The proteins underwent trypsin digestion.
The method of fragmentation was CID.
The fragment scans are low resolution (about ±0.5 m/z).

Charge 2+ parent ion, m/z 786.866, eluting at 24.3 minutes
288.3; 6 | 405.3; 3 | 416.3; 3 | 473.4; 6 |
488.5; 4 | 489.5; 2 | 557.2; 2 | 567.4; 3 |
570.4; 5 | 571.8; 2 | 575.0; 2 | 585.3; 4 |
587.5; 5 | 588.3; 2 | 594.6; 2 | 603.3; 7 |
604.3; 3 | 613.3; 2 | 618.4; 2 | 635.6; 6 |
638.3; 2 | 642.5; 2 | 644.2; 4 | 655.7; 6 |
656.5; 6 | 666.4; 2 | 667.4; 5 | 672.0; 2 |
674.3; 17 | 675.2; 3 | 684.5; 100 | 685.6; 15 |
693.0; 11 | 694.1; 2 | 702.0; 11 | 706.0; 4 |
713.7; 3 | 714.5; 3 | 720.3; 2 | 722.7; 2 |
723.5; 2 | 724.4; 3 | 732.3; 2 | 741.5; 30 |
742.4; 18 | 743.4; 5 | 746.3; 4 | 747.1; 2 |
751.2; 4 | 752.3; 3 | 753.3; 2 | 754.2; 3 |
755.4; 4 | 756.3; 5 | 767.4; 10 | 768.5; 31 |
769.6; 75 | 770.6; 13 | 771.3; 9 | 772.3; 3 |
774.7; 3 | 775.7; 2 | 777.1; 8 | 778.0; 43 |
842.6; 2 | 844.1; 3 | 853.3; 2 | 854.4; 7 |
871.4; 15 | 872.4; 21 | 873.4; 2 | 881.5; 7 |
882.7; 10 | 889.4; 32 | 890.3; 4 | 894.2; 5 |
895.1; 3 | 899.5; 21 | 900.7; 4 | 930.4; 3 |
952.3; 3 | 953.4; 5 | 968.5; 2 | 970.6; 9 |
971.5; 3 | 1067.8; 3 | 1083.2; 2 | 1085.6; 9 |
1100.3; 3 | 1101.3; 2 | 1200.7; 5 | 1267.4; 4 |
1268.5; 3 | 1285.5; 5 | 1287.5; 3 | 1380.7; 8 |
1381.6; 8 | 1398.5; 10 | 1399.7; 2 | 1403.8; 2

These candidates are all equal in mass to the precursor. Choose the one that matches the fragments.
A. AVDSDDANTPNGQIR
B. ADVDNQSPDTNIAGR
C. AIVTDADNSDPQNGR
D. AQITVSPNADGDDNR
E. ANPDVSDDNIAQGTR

(A)

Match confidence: 99%
Identified fragments: 684.5 (y6) | 778.0 (precursor-H2O++) | 889.4 (b9) | 768.5 (y7-NH3) | 899.5 (y8) | 872.4 (b9-NH3) | 674.3 (b7) | 685.6 (y6 isotope) | 871.4 (b9-H2O) | 693.0 (y13-H2O++) | 702.0 (y13++) | 767.4 (y7-H2O) | 1085.6 (y10) | 970.6 (y9) | 1380.7 (b14-H2O) | 881.5 (y8-H2O) | 603.3 (b6) | 288.3 (y2) | 473.4 (y4) | 1285.5 (b13) | 667.4 (y6-NH3) | 587.5 (y5) | 570.4 (y5-NH3) | 585.3 (b6-H2O) | 890.3 (b9 isotope) | 900.7 (y8 isotope) | 1267.4 (b13-H2O) | 604.3 (b6 isotope) | 675.2 (b7 isotope) | 416.3 (y3) | 971.5 (y9 isotope) | 1287.5 (y12) | 873.4 (b9-NH3 isotope) | 666.4 (y6-H2O) | 588.3 (y5 isotope)